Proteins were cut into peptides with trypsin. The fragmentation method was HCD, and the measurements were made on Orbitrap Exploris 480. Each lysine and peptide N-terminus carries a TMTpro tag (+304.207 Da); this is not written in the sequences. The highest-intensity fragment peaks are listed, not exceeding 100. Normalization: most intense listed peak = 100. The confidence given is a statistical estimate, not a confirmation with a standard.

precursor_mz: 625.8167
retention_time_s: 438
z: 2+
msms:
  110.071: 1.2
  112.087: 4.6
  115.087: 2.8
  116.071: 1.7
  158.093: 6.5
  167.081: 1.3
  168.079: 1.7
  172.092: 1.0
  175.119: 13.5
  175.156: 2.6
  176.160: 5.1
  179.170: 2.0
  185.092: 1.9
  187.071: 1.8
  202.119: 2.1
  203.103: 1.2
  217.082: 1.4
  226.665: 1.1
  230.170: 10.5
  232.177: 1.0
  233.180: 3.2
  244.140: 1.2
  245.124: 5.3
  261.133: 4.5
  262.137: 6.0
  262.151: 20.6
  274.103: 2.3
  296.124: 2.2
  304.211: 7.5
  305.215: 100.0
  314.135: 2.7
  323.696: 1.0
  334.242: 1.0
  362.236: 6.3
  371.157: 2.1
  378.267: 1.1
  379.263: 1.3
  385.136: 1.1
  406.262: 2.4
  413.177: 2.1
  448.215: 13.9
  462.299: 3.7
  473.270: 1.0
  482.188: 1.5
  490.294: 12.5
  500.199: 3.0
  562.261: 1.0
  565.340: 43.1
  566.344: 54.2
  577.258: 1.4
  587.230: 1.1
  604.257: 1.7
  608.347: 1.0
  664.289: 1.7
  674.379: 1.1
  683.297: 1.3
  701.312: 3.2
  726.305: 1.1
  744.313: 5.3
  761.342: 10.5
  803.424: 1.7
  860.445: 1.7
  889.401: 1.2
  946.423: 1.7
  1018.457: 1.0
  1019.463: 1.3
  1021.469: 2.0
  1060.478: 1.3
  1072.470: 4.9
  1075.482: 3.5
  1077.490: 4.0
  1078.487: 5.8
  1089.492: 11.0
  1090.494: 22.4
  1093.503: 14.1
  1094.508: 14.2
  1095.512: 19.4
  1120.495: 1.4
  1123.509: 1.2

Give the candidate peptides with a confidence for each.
{"GQPSEGESR": "confident, 99%"}

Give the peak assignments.
cleaved tag 305.215, y(2) 262.151, y(4) 448.215, y(1) 175.119, b(2) 490.294, y(7) 761.342, y(1)-NH3 158.093, b(1) 362.236, y(7)-NH3 744.313, y(2)-NH3 245.124, R-NH3 immonium 112.087, a(2) 462.299, internal-PSEGE 500.199, internal-PSE 314.135, internal-SEG 274.103, internal-PSE-H2O 296.124, internal-PSEG 371.157, b(6) 860.445, b(5) 803.424, y(6) 664.289, y(5) 577.258, y(2)-H2O 244.140, y(8) 889.401, b(4) 674.379, internal-PSEGES 587.230, b(2)-NH3 473.270, a(1) 334.242

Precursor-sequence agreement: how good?
m/z calculated: 625.8184. Resulting error: -2.8 ppm.

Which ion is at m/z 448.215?
The ion at m/z 448.215 is y(4), corresponding to the last 4 residues (GESR), charge 1+.

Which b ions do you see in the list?
b1, b2, b4, b5 and b6.

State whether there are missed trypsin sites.
No missed sites.